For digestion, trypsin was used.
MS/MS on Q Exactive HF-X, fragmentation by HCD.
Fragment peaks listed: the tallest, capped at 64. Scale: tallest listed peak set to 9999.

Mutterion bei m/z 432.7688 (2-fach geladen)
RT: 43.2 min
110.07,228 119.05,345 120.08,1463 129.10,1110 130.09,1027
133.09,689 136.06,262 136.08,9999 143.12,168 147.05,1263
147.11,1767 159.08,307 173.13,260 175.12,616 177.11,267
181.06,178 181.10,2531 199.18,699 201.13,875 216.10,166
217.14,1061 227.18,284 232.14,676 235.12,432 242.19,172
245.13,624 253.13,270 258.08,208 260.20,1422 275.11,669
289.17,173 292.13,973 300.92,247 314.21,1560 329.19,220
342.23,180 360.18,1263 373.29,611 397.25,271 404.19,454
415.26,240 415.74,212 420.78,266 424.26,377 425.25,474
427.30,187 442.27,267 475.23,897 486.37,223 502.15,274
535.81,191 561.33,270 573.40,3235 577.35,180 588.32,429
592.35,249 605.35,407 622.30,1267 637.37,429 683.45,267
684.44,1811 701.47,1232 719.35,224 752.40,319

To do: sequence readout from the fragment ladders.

The precursor ion (m/z 432.7688, charge 2+) has a neutral mass of 863.523 Da.

Start at 19.018 (water plus a proton) and follow the y series from the C-terminus:
y1 147.11: +128.09 = K
y2 260.20: +113.09 = L/I
y3 373.29: +113.09 = L/I
y4 486.37: +113.08 = L/I
y5 573.40: +87.03 = S
y6 701.47: +128.07 = Q
From the end of the y ladder to the whole peptide (MH+): 163.06 = Y

The peptide assignment is YQSLLIK, for which the calculated mass is 863.512 Da. The ladders do not distinguish L from I.

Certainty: 0.99
Fragment ions:
136.08  immonium Y
573.40  y_5
684.44  y_6-NH3
147.11  y_1
314.21  internal-SLL
260.20  y_2
701.47  y_6
129.10  y_1-H2O
130.09  y_1-NH3
292.13  b_2
475.23  b_4-NH3
201.13  internal-SL
199.18  internal-LL-CO
275.11  b_2-NH3
373.29  y_3
588.32  b_5-NH3
424.26  precursor-NH3^2
227.18  internal-LL
683.45  y_6-H2O
442.27  internal-QSLL
173.13  internal-SL-CO
486.37  y_4
427.30  internal-SLLI
342.23  y_6-H2O^2
242.19  y_2-H2O
216.10  internal-QS